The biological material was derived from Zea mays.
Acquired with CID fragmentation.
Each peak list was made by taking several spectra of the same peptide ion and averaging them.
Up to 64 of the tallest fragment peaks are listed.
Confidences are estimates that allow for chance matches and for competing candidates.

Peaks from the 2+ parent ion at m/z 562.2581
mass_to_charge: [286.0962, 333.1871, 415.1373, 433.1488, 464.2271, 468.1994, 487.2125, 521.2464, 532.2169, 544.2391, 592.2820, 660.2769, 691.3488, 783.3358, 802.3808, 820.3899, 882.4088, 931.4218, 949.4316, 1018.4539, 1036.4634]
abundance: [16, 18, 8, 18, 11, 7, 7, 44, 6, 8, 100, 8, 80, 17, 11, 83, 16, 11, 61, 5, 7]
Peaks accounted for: 333.19: y2 | 464.23: y3 | 521.25: y4 | 592.28: y5 | 691.35: y6 | 820.39: y7 | 949.43: y8 | 1036.46: y9 | 433.15: b4 | 532.22: b5 | 660.28: b7 | 802.38: y7-18 | 931.42: y8-18 | 1018.45: y9-18 | 286.10: b3-18 | 415.14: b4-18
Match: SSEEVAGMWK - secure
Mods: none
Elemental formula: C48H74N12O17S
Calculated monoisotopic mass: 1122.5016 Da
Residues whose order the peaks leave open: W9-K10